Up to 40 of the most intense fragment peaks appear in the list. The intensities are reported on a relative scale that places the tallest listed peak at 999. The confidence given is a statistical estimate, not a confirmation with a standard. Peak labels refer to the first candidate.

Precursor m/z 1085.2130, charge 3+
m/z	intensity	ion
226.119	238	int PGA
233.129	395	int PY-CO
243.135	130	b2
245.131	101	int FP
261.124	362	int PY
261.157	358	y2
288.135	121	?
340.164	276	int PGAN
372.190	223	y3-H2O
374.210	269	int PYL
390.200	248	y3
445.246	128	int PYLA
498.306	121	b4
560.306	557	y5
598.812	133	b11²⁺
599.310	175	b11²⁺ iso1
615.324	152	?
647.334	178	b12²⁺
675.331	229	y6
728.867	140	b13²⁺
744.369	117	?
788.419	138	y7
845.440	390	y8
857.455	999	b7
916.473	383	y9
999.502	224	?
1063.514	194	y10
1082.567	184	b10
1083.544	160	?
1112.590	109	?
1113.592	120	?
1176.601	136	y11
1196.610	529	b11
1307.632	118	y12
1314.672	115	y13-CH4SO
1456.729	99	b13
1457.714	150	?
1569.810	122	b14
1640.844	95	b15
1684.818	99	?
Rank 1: IEVRFPDPGANPYLAFSAMLM(ox)AGLDGIENK isolated at M+1 (secure)
Modified residues: oxidation on M21
Monoisotopic mass: 3251.5995 Da
Share of listed intensity explained: 86%
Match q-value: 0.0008
Organism: Nitrospira moscoviensis
Order not shown by the fragments: I1-E2, V3-R4, F5-D7, P8-A10, F16-A18, G26-I27, N29-K30

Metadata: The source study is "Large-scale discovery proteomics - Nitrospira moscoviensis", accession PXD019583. Sample from Nitrospira moscoviensis. Sample conditions: strain: M-1; genome: NZ_CP011801.1; material: cells; medium: NOB mineral salts medium with nitrite; setting: membrane bioreactor, steady state; extract: membrane protein fraction (DDM solubilised). The enzyme used for digestion was trypsin. Data were collected on Q Exactive.